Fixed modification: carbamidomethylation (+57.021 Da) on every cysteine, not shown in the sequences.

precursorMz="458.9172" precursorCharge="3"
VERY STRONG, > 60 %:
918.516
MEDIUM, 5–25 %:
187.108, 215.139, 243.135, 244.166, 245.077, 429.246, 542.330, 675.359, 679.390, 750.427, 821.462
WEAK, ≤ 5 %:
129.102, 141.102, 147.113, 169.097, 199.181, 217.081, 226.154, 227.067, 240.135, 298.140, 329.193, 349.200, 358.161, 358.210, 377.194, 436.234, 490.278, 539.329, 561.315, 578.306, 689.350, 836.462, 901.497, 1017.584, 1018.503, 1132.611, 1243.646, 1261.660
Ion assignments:
147.113  y1
244.166  y2
358.210  y3
429.246  y4
542.330  y5
679.390  y6
750.427  y7
821.462  y8
918.516  y9
1017.584  y10
1132.611  y11
1261.660  y12
243.135  b2
358.161  b3
129.102  y1-H2O
226.154  y2-H2O
901.497  y9-NH3
1243.646  y12-H2O
215.139  a2
141.102  int(PA-CO)
169.097  int(PA)
217.081  int(ED-CO)
227.067  int(ED-H2O)
240.135  int(PAA)
245.077  int(ED)
377.194  int(PAAH)
436.234  int(HIAN)
490.278  int(PAAHI)
561.315  int(PAAHIA)
Best match: IEDVPAAHIANPK, confident
Modifications: none | Monoisotopic mass: 1373.7303 Da | Error: -0.4 ppm | Intensity explained: 86% | Bond coverage: 12 of 12 | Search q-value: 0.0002 | Protein: Phenylalanine--tRNA ligase beta subunit (LOC113507104, A0A7E5WY30) | Order not fixed by the main ion series: none

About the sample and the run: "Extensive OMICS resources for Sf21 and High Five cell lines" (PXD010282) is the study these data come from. The study's record names Spodoptera frugiperda and Trichoplusia ni. Conditions of this sample: strain: High Five; material: cells; extract: tryptic peptides, high pH reversed-phase prefractionated; method: MaxQuant Andromeda peak list, HCD FTMS. The peptides come from proteins digested with trypsin. The software merged each recognised isotope cluster into one peak at charge 1.